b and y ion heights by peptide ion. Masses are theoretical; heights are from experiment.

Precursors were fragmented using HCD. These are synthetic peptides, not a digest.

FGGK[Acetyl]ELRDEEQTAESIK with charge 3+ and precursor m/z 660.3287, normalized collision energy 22
BEGIN PEAKS
147.113|10 "y1"
205.097|18 "b2"
262.119|3 "b3"
347.229|4 "y3"
415.730|5 "b7 2+"
432.224|14 "b4"
453.232|4 "y8 2+"
476.271|6 "y4"
537.764|18 "b9 2+"
547.309|15 "y5"
561.267|6 "b5"
602.286|32 "b10 2+"
648.356|37 "y6"
653.318|29 "y11 2+"
666.315|42 "b11 2+"
674.351|5 "b6"
709.860|33 "y12 2+"
716.839|20 "b12 2+"
752.357|4 "b13 2+"
774.381|66 "y13 2+"
776.415|21 "y7"
816.879|12 "b14 2+"
859.434|17 "y14 2+"
860.395|4 "b15 2+"
887.945|85 "y15 2+"
905.457|5 "y8"
916.455|100 "y16 2+"
END PEAKS

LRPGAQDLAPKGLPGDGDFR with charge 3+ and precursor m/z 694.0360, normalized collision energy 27
BEGIN PEAKS
270.192|12 "b2"
322.187|100 "y2"
494.236|25 "y4"
579.799|62 "y11 2+"
602.844|25 "b12 2+"
659.385|50 "b13 2+"
671.859|50 "y13 2+"
738.389|50 "b7"
763.337|88 "y7"
793.936|12 "b16 2+"
879.960|75 "b18 2+"
905.958|12 "y18 2+"
922.510|88 "b9"
933.442|38 "y9"
END PEAKS

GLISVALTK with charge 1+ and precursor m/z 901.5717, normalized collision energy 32
BEGIN PEAKS
147.113|14 "y1"
171.113|14 "b2"
248.160|36 "y2"
284.197|29 "b3"
361.245|57 "y3"
371.229|57 "b4"
432.282|100 "y4"
470.297|18 "b5"
531.350|27 "y5"
541.334|69 "b6"
618.382|61 "y6"
654.419|18 "b7"
731.466|11 "y7"
755.466|10 "b8"
END PEAKS

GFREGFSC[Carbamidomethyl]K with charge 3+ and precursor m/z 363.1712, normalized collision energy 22
BEGIN PEAKS
147.113|8 "y1"
181.103|3 "b3 2+"
197.591|8 "y3 2+"
205.097|7 "b2"
245.624|5 "b4 2+"
271.126|13 "y4 2+"
274.135|4 "b5 2+"
307.143|13 "y2"
347.669|2 "b6 2+"
361.198|7 "b3"
394.175|97 "y3"
442.208|100 "y7 2+"
490.241|9 "b4"
515.742|22 "y8 2+"
541.244|17 "y4"
547.262|20 "b5"
598.265|9 "y5"
694.331|4 "b6"
727.308|2 "y6"
END PEAKS

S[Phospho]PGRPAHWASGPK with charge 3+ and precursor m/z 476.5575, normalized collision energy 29
BEGIN PEAKS
147.113|11 "y1"
244.166|16 "y2"
301.187|11 "y3"
323.171|5 "y6 2+"
388.219|28 "y4"
391.701|16 "y7 2+"
427.219|4 "y8 2+"
459.256|53 "y5"
475.746|10 "y9 2+"
485.208|1 "b8 2+"
553.796|11 "y10 2+"
582.307|60 "y11 2+"
592.753|5 "b11 2+"
630.833|95 "y12 2+"
645.336|100 "y6"
782.394|7 "y7"
783.330|5 "b7"
950.484|4 "y9"
END PEAKS

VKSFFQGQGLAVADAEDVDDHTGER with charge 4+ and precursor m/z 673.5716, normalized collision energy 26
BEGIN PEAKS
175.119|4 "y1"
228.171|6 "b2"
357.662|1 "y6 2+"
361.183|6 "y3"
415.175|1 "y7 2+"
462.231|7 "y4"
462.271|1 "b4"
464.710|4 "y8 2+"
477.199|1 "y13 3+"
490.253|4 "b9 2+"
510.222|5 "y14 3+"
522.223|8 "y9 2+"
546.795|3 "b10 2+"
582.314|8 "b11 2+"
586.744|12 "y10 2+"
599.290|8 "y5"
609.340|5 "b5"
622.263|26 "y11 2+"
631.848|2 "b12 2+"
667.367|1 "b13 2+"
679.776|58 "y12 2+"
714.317|7 "y6"
715.295|100 "y13 2+"
737.398|6 "b6"
764.829|47 "y14 2+"
794.420|2 "b7"
800.348|53 "y15 2+"
829.344|15 "y7"
856.890|5 "y16 2+"
864.737|2 "y24 3+"
885.400|13 "y17 2+"
922.478|4 "b8"
928.412|7 "y8"
977.940|4 "y19 2+"
979.500|11 "b9"
1043.439|11 "y9"
1092.584|7 "b10"
1163.621|11 "b11"
1172.481|6 "y10"
1243.519|3 "y11"
1358.546|2 "y12"
1429.583|3 "y13"
END PEAKS